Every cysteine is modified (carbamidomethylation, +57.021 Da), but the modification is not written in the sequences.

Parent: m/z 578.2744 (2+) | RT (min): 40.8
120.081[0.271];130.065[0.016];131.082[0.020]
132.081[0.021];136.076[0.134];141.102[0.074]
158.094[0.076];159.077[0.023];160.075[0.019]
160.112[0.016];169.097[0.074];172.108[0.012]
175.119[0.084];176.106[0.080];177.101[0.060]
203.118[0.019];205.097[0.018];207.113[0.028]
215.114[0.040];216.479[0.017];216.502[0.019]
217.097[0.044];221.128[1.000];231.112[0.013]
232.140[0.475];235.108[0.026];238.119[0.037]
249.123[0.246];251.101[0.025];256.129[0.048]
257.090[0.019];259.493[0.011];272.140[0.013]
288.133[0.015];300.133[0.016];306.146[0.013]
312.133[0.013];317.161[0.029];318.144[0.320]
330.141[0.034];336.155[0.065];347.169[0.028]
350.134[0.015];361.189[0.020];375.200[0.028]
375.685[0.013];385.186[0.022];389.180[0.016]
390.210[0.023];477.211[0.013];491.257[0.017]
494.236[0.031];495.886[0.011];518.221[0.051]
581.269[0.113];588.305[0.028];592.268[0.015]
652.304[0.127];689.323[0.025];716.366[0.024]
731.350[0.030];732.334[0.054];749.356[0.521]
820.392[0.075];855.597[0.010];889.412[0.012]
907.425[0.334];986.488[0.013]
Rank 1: TFSAPASFDGR
Confidence: confident
PTMs: none
Formula: C51H74N14O17
Matched intensity: 85%
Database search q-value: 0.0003
Protein: Uncharacterized protein (PROFUN_12677, A0A2P6N725)
Residues: 192-202
Species: Planoprotostelium fungivorum
Measured neutral mass: 1154.534 Da
Order taken from the database: T1-F2
Peak annotations:
ion	m/z
y1	175.119
y2	232.140
y3	347.169
y4	494.236
y5	581.269
y6	652.304
y7	749.356
y8	820.392
y9	907.425
b2	249.123
b3	336.155
y1-NH3	158.094
y2-NH3	215.114
y3-NH3	330.141
y4-NH3	477.211
y7-H2O	731.350
y7-NH3	732.334
y9-H2O	889.412
b2-H2O	231.112
b3-H2O	318.144
b4-H2O	389.180
a2	221.128
SA-CO internal	131.082
AP-CO internal	141.102
SA internal	159.077
AP internal	169.097
FS-CO internal	207.113
FS-H2O internal	217.097
FS internal	235.108
SAP-H2O internal	238.119
SAP internal	256.129
FSA-H2O internal	288.133
FSA internal	306.146
SFD internal	350.134
PASFD internal	518.221
imm(F)	120.081

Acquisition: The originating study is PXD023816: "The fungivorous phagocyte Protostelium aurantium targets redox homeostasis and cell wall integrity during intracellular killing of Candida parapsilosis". Organisms in this study: Lodderomyces parapsilosis and Planoprotostelium fungivorum. Recorded for this sample: material: amoeba trophozoite cytoplasmic granules; medium: 2 mM phosphate buffer with Candida parapsilosis as food; extract: 2% acetic acid extract of membrane pellet, 10 kDa concentrated. Proteolytic enzyme: trypsin. Mass spectrometer used: Q Exactive HF.